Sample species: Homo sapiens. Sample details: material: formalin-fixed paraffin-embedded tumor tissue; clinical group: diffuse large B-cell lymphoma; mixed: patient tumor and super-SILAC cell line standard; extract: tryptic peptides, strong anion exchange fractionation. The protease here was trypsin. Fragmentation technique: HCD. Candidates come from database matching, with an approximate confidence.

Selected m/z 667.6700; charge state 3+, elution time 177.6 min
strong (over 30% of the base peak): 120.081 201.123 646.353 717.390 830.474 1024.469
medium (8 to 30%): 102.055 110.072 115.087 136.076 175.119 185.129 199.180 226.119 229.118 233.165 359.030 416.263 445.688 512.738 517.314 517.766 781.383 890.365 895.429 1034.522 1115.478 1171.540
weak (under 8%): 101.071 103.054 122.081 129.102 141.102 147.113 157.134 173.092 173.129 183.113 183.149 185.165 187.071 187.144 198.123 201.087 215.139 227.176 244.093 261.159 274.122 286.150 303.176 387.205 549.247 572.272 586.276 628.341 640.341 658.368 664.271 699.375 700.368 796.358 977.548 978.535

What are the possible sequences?
  DLSSHQLNEFLAQ[Deamidated]TLQR - high

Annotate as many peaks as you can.
101.071 → Q immonium
102.055 → E immonium
110.072 → H immonium
120.081 → F immonium
157.134 → internal LA-28
173.092 → internal AQ[Deamidated]-28
175.119 → y1
185.129 → internal LA
187.144 → internal TL-28
201.087 → internal AQ[Deamidated]
201.123 → a2
215.139 → internal TL
229.118 → b2
233.165 → internal FL-28
244.093 → internal NE
261.159 → internal FL
286.150 → y2-17
303.176 → y2
416.263 → y3
512.738 → b9^2+
517.314 → y4
586.276 → b10^2+
628.341 → y5-18
646.353 → y5
699.375 → y6-18
700.368 → y6-17
717.390 → y6
781.383 → b7
830.474 → y7
895.429 → b8
977.548 → y8
1024.469 → b9
1171.540 → b10